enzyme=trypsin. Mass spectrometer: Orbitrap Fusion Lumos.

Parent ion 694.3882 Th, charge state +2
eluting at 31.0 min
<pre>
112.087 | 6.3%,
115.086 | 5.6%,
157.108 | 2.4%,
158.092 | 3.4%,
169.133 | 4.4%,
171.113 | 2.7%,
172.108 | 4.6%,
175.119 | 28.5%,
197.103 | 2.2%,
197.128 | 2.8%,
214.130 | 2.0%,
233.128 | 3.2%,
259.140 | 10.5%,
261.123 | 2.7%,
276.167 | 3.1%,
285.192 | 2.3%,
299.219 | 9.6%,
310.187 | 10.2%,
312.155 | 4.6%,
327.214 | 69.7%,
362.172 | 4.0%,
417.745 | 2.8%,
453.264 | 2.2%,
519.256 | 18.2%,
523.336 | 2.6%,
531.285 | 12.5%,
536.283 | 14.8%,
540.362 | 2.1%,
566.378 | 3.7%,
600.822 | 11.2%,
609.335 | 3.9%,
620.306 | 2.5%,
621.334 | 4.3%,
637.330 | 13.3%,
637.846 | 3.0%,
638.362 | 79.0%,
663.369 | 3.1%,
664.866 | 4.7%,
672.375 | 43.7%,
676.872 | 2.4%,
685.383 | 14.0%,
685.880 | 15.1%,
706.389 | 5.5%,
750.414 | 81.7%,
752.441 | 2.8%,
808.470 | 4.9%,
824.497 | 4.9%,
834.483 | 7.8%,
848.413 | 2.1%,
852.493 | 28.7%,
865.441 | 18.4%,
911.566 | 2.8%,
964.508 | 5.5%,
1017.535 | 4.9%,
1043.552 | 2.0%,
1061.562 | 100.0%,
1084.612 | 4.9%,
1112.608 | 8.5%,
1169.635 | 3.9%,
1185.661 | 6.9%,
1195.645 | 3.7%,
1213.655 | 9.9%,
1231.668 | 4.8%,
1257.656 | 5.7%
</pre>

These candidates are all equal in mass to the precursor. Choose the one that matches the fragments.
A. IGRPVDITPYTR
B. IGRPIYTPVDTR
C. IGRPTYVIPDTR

A fits best. b and y ions matched: 18 for A, 11 for B and 11 for C.

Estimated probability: 99%
Peak assignments:
ion	m/z
imm R-NH3	112.09
y1-H2O+	157.11
y1-NH3+	158.09
PV-CO internal	169.13
b2+	171.11
y1+	175.12
PV internal	197.13
GR internal	214.13
PY-CO internal	233.13
y2-NH3+	259.14
PY internal	261.12
y2+	276.17
a3+	299.22
b3-NH3+	310.19
PVD internal	312.16
b3+	327.21
TPY internal	362.17
b8-H2O++	417.75
y4-NH3+	519.26
b5+	523.34
y9++	531.29
y4+	536.28
y10-NH3++	600.82
y10++	609.34
y5-NH3+	620.31
b6-NH3+	621.33
y5+	637.33
y11++	637.85
b6+	638.36
p-H2O++	685.38
p-NH3++	685.88
y6+	750.41
a8+	824.50
b8-H2O+	834.48
y7-NH3+	848.41
b8+	852.49
y7+	865.44
y8+	964.51
y9-H2O+	1043.55
y9+	1061.56
a10+	1084.61
b10+	1112.61
a11+	1185.66
b11-H2O+	1195.65
b11+	1213.66
y11-NH3+	1257.66